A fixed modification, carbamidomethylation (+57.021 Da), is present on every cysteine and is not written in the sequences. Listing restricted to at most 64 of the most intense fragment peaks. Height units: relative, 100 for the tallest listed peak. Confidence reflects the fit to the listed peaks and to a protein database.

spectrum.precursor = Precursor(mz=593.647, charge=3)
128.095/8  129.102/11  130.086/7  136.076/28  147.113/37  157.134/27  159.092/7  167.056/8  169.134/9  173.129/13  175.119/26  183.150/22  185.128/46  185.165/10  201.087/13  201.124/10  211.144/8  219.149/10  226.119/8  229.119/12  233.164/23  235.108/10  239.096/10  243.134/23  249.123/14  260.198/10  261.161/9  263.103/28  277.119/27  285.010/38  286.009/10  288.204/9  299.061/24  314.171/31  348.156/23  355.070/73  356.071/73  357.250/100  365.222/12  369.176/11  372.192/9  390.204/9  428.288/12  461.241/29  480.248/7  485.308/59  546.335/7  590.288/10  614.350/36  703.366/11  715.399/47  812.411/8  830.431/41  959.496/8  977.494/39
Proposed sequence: LAEFIEVFDTEGAPLK
How sure: 99%
PTMs: none; Molecular formula: C83H127N17O26; Calculated monoisotopic mass: 1777.9138 Da; From protein: DUF4910 domain-containing protein (Pden_0089, A1AY62); Protein positions: 340-355; Observed mass: 1777.919 Da
Labelled peaks: y_3 (357.250), y_5 (485.308), y_7 (715.399), b_2 (185.128), y_8 (830.431), y_9 (977.494), y_1 (147.113), y_6 (614.350), b_3 (314.171), b_4 (461.241), int(FD) (263.103), int(EF) (277.119), a_2 (157.134), int(AEF) (348.156), int(IE) (243.134), int(FI-CO) (233.164), int(PL-CO) (183.150), int(EF-CO) (249.123), int(AE) (201.087), int(EV) (229.119), y_4 (428.288), b_6 (703.366), y_1-H2O (129.102), y_2 (260.198), int(EV-CO) (201.124), int(FD-CO) (235.108), int(EFI-H2O) (372.192), int(FI) (261.161), int(EFI) (390.204), int(PL) (211.144), y_8-H2O (812.411), int(GAP) (226.119), y_9-H2O^2+ (480.248), y_1-NH3 (130.086)

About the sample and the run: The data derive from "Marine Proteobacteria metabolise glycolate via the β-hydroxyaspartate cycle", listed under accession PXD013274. Material from Paracoccus denitrificans PD1222 was analysed. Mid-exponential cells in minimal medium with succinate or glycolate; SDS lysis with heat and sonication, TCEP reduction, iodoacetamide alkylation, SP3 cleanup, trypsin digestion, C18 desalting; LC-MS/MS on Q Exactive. Experimental condition: strain: PD1222; material: cells; time: mid-exponential phase; extract: SDS lysate, tryptic peptides (SP3). Peptides were generated by digestion with trypsin. Instrument: Q Exactive.